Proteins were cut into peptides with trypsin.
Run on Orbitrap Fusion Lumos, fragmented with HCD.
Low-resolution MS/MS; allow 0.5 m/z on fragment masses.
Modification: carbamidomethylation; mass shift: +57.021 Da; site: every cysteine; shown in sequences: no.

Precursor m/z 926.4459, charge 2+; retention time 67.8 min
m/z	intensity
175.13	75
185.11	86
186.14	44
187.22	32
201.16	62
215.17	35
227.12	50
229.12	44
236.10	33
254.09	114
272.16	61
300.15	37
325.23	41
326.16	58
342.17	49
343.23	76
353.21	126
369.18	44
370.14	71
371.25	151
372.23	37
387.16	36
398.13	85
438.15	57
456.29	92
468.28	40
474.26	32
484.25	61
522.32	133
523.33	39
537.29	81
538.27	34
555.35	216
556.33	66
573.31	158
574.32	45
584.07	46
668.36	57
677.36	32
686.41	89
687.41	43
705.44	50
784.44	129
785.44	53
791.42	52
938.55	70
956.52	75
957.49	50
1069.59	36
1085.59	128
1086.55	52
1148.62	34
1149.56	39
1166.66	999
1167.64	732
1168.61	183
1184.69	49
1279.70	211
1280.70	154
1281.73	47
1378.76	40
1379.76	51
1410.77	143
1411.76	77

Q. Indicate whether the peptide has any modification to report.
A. No, nothing to report.

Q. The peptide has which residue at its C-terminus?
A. The residue is arginine (R).

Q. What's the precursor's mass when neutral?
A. 1850.877 Da, calculated as (m/z − 1.00728) × 2.

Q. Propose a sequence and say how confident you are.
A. SDPSSVIPIGDFDFAER [confident]

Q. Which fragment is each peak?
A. b2-H2O+ at 185.11 | a3+ at 272.16 | b3+ at 300.15 | b4-H2O+ at 369.18 | b4+ at 387.16 | b5-H2O+ at 456.29 | b5+ at 474.26 | y4+ at 522.32 | y4+ isotope at 523.33 | b6-H2O+ at 555.35 | b6+ at 573.31 | b6+ isotope at 574.32 | b7-H2O+ at 668.36 | b7+ at 686.41 | b7+ isotope at 687.41 | y6+ at 784.44 | y6+ isotope at 785.44 | y8-H2O+ at 938.55 | y8+ at 956.52 | y8+ isotope at 957.49 | y9+ at 1069.59 | y10-H2O+ at 1148.62 | y10-NH3+ at 1149.56 | y10+ at 1166.66 | y10+ isotope at 1167.64 | y11+ at 1279.70 | y11+ isotope at 1280.70 | y12+ at 1378.76